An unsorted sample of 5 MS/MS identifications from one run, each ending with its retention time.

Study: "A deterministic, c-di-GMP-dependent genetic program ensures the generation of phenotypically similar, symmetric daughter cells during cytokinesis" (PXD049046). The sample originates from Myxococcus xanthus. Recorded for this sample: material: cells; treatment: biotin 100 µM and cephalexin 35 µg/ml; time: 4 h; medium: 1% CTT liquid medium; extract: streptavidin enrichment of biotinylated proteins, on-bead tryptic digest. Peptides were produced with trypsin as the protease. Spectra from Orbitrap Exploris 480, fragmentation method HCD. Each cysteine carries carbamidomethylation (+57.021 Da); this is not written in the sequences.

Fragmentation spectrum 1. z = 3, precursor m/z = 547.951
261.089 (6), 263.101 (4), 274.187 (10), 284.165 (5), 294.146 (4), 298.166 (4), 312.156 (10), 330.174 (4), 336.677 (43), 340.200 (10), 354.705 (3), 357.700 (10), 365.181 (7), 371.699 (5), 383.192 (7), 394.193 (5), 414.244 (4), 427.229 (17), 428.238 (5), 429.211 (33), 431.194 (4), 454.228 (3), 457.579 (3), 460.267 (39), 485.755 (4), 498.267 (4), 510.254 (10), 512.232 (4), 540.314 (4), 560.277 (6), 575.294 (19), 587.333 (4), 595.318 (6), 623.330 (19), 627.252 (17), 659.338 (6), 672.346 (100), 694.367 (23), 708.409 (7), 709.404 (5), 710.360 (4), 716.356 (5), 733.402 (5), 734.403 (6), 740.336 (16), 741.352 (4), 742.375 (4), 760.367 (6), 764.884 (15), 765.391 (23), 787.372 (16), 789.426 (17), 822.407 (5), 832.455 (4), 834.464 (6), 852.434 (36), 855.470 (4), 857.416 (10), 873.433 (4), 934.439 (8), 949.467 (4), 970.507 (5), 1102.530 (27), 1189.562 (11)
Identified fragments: 672.346 y(5)+, 336.677 y(5)++, 460.267 y(3)+, 1102.530 y(9)+, 765.391 y(13)++ isotope, 575.294 y(4)+, 427.229 int PNKS, 787.372 y(6)+, 764.884 y(13)++, 1189.562 y(10)+, 340.200 int PNK, 274.187 y(2)+, 510.254 y(13)+++, 934.439 y(7)+, 708.409 b(7)+, 659.338 y(11)++, 595.318 int PNKSPA, 428.238 b(8)++, 716.356 y(12)++, 970.507 b(9)+, 394.193 y(6)++, 855.470 b(8)+, 485.755 b(9)++, 263.101 int FD, 540.314 b(5)+, 431.194 int PAFD, 354.705 b(7)++
Match: IPNKSPAFDPDWVR
Match probability: 99%
Not ruled out: n/a
RT: 23.2 min

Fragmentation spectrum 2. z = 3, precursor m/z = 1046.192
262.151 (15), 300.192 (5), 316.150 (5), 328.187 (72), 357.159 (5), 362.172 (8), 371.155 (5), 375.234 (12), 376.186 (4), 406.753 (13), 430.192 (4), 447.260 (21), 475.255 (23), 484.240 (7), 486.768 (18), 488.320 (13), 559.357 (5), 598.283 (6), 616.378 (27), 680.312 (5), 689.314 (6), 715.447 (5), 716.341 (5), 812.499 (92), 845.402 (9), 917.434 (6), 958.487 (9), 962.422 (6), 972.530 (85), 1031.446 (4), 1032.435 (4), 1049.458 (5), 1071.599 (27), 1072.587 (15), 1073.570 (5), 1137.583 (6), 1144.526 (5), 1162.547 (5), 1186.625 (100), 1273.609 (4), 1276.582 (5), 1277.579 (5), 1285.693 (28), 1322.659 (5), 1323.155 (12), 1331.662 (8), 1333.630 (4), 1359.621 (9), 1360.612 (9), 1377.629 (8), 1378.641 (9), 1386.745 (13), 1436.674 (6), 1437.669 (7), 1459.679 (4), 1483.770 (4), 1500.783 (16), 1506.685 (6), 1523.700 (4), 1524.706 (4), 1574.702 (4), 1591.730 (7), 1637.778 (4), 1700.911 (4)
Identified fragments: 1186.625 y(11)+, 812.499 y(8)+, 972.530 y(9)+, 328.187 b(3)+, 1285.693 y(12)+, 616.378 y(6)+, 1071.599 y(10)+, 475.255 b(4)+, 447.260 a(4)+, 486.768 y(9)++, 1500.783 y(14)+, 262.151 y(2)+, 488.320 y(4)+, 406.753 y(8)++, 1386.745 y(13)+, 1323.155 y(25)-NH3++, 375.234 y(3)+, 958.487 b(9)+, 845.402 b(8)+, 1331.662 y(25)++, 362.172 int DVF, 484.240 int PGSEL, 1437.669 b(13)+ isotope, 1436.674 b(13)+, 598.283 int PGSELN, 1506.685 b(14)-NH3+, 1137.583 y(21)-H2O++, 357.159 int VCP, 371.155 int PGSE, 1322.659 y(25)-H2O++, 715.447 y(7)+, 559.357 y(5)+, 300.192 a(3)+, 316.150 int TVD, 1524.706 b(14)+ isotope, 1483.770 y(14)-NH3+, 1273.609 b(12)+, 430.192 int NTVD, 1523.700 b(14)+, 1700.911 y(16)+
Match: IDVFPGSELNSNYSLNTVDVCPVGALLSR
Match probability: 99%
Not ruled out: n/a
RT: 38.2 min

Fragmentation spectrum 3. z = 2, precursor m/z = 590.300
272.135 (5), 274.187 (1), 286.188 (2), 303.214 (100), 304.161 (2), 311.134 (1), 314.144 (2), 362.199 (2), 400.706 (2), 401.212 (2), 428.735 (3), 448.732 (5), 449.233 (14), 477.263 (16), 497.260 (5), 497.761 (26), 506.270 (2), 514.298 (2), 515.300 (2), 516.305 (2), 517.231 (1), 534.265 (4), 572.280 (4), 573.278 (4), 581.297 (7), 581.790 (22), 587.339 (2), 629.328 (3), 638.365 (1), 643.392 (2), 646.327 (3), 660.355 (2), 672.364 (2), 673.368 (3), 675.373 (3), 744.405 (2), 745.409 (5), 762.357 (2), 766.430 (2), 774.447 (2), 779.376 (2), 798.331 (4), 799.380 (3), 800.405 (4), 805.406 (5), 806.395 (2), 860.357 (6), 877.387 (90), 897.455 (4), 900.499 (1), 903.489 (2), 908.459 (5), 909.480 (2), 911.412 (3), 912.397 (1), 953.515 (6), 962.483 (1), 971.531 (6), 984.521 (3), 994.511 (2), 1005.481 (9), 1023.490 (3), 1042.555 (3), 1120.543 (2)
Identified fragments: 303.214 y(2)+, 877.387 b(7)+, 581.790 p-NH3++, 1005.481 b(8)+, 581.297 p-H2O++, 860.357 b(7)-NH3+, 272.135 b(2)+, 908.459 y(7)+, 745.409 y(6)+, 534.265 b(4)+, 1023.490 y(8)+, 646.327 y(5)+, 286.188 y(2)-NH3+, 506.270 a(4)+, 762.357 b(6)+, 401.212 y(3)-NH3+
Match: RDYVPMDKR
Match probability: 99%
Not ruled out: n/a
RT: 10.6 min

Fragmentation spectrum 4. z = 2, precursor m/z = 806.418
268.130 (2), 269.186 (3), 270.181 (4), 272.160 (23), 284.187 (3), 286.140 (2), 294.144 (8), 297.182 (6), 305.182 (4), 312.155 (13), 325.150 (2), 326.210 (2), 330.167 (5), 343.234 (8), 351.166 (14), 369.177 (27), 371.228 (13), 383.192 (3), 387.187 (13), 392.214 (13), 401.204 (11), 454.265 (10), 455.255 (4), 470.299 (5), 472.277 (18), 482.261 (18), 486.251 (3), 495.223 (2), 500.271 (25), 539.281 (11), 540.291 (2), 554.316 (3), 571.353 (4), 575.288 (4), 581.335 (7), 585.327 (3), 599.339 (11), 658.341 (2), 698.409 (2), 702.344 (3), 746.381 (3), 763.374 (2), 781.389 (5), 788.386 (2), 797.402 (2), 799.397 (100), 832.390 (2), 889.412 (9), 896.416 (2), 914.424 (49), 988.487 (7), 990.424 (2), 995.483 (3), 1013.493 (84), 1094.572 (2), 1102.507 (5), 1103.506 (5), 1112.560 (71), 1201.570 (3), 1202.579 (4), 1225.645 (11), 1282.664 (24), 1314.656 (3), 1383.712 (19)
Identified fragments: 799.397 y(7)+, 1013.493 y(9)+, 1112.560 y(10)+, 914.424 y(8)+, 369.177 b(4)-H2O+, 500.271 b(5)+, 1282.664 y(12)+, 272.160 int TGL, 1383.712 y(13)+, 472.277 a(5)+, 482.261 b(5)-H2O+, 392.214 y(4)+, 312.155 b(3)-H2O+, 371.228 int VTGL, 387.187 b(4)+, 539.281 y(5)+, 1225.645 y(11)+, 599.339 b(6)+, 781.389 y(7)-H2O+, 330.167 b(3)+, 305.182 y(3)+, 270.181 int GLV, 702.344 y(6)+, 995.483 y(9)-H2O+, 495.223 int PYFS, 896.416 y(8)-H2O+, 698.409 b(7)+
Match: EVTGLVVDPYFSGTK
Match probability: 99%
Not ruled out: n/a
RT: 27.1 min

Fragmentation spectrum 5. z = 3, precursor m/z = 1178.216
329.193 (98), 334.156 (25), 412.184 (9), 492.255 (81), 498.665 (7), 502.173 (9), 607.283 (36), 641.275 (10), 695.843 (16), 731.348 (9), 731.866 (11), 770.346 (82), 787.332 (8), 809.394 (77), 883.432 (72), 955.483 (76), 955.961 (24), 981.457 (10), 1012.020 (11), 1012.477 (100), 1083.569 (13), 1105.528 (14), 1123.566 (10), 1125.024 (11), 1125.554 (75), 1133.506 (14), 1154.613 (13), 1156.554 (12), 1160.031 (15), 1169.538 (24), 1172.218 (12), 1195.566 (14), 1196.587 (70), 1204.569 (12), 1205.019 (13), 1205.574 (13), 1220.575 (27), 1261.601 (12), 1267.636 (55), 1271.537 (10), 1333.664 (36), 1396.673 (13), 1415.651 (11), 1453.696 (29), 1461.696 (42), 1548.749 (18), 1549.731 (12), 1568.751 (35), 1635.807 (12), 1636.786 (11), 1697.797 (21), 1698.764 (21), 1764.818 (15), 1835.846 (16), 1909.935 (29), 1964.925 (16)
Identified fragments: 1012.477 y(8)+, 329.193 y(3)+, 770.346 y(6)+, 492.255 y(4)+, 809.394 b(6)+, 1125.554 y(9)+, 883.432 y(7)+, 1196.587 y(10)+, 1267.636 y(11)+, 1461.696 b(13)+, 607.283 y(5)+, 1333.664 b(11)+, 1568.751 y(14)+, 1453.696 y(13)+, 1220.575 b(10)+, 1697.797 y(15)+, 1548.749 b(14)+, 1964.925 b(18)+, 1835.846 b(17)+, 695.843 b(12)++, 1764.818 b(16)+, 1160.031 b(22)-H2O++, 1133.506 b(21)++, 1105.528 b(9)+, 1396.673 y(12)+, 1635.807 b(15)+, 1172.218 p-H2O+++, 731.348 b(13)++, 412.184 int PAQD
Match: DYNFLRPAQDLGASSEAEDGEAALEIYDYPGR
Match probability: 90%
Not ruled out: n/a
RT: 32.5 min